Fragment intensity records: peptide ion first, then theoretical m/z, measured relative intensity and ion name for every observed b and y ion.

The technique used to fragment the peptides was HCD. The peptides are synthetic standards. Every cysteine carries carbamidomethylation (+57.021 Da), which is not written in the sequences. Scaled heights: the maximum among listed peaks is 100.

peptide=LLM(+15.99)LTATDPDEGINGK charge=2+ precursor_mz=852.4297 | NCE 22
147.113 5 y1+
204.134 14 y2+
227.175 4 b2+
318.177 24 y3+
374.211 100 b3+
487.295 22 b4+
488.283 6 y5+
588.343 37 b5+
659.380 27 b6+
739.346 48 y14++
760.427 22 b7+
829.405 86 y8+
875.454 26 b8+
944.432 45 y9+
1045.480 81 y10+
1116.517 84 y11+
1216.577 8 b11+
1217.564 72 y12+
1330.649 36 y13+
1386.682 6 b13+

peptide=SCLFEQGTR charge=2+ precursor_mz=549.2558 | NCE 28
175.119 16 y1+
248.070 73 b2+
276.167 3 y2+
333.188 13 y3+
361.154 29 b3+
425.725 3 y7++
461.247 20 y4+
505.740 6 y8++
508.222 4 b4+
590.289 43 y5+
637.265 2 b5+
737.358 100 y6+
850.442 92 y7+

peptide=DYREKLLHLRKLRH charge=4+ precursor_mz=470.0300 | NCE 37
156.077 74 y1+
274.852 6 y6+++
279.098 5 b2+
312.178 2 y2+
320.539 15 y7+++
346.672 2 b5++
355.233 3 y5++
358.233 5 y8+++
390.221 2 b9+++
395.928 3 y9+++
403.214 16 b6++
411.775 98 y6++
425.262 6 y3+
435.199 13 b3+
442.254 1 b10+++
480.304 87 y7++
533.674 10 y12+++
536.846 100 y8++
553.357 6 y4+
564.241 13 b4+
574.681 3 b13+++
588.029 9 y13+++
593.388 44 y9++
657.436 3 y10++
692.336 34 b5+
805.420 4 b6+

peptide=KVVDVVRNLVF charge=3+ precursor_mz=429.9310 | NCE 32
166.086 100 y1+
228.171 10 b2+
327.239 5 b3+
398.756 8 b7++
442.266 8 b4+
455.777 69 b8++
512.319 26 b9++
541.334 5 b5+
910.547 16 b8+
1023.631 11 b9+

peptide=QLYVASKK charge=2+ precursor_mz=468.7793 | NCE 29
147.113 33 y1+
242.150 16 b2+
266.676 1 y5++
275.208 12 y2+
348.208 16 y6++
362.240 28 y3+
395.727 4 b7++
404.750 3 y7++
405.213 8 b3+
433.277 95 y4+
504.282 1 b4+
532.345 59 y5+
662.351 1 b6+
695.409 100 y6+
790.446 6 b7+
808.493 11 y7+